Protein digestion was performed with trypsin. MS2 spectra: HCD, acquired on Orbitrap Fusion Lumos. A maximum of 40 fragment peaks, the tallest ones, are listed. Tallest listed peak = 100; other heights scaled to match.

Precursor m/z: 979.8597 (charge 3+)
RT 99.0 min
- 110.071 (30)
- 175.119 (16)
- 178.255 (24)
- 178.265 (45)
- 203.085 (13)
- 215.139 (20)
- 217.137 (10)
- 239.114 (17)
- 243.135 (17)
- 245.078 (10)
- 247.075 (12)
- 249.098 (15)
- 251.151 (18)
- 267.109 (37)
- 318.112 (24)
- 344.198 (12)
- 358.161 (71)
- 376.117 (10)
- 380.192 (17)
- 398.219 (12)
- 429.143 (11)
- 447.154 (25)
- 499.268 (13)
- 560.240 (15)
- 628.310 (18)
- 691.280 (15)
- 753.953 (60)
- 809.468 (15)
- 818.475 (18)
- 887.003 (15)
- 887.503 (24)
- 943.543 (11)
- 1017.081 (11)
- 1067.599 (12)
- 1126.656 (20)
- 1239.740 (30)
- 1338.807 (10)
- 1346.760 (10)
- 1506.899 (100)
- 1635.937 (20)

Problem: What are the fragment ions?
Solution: 110.071 -> imm. H, 175.119 -> y1, 203.085 -> int MA, 215.139 -> a2, 239.114 -> int HE-CO, 243.135 -> b2, 245.078 -> int ED, 247.075 -> int DM, 249.098 -> int HE-H2O, 251.151 -> int LH, 267.109 -> int HE, 318.112 -> int DMA, 358.161 -> b3, 376.117 -> int EDM, 380.192 -> int LHE, 398.219 -> int FLH, 447.154 -> int EDMA, 499.268 -> int TFLH, 560.240 -> b5, 691.280 -> b6, 753.953 -> y10^2, 809.468 -> y11-H2O^2, 818.475 -> y11^2, 887.003 -> y12^2, 887.503 -> y12^2 iso1, 943.543 -> y13^2, 1017.081 -> y14^2, 1067.599 -> y15^2, 1126.656 -> y6, 1239.740 -> y7, 1338.807 -> y8, 1506.899 -> y10, 1635.937 -> y11

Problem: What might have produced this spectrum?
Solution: IEDMAMLTFLHEPAVLYNLK[+304.2071]ER
How sure: secure, 99%

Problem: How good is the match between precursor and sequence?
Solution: By calculation the m/z is 979.8561, which means an error of +3.7 ppm.

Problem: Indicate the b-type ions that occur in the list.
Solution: b2, b3, b5 and b6.

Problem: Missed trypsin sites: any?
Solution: Missed cleavage count: 1; located after K20.

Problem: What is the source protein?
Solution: Myosin-6 (Myh6, Q02566), residues 87 to 108 (not unique: other genes encoding it, 1).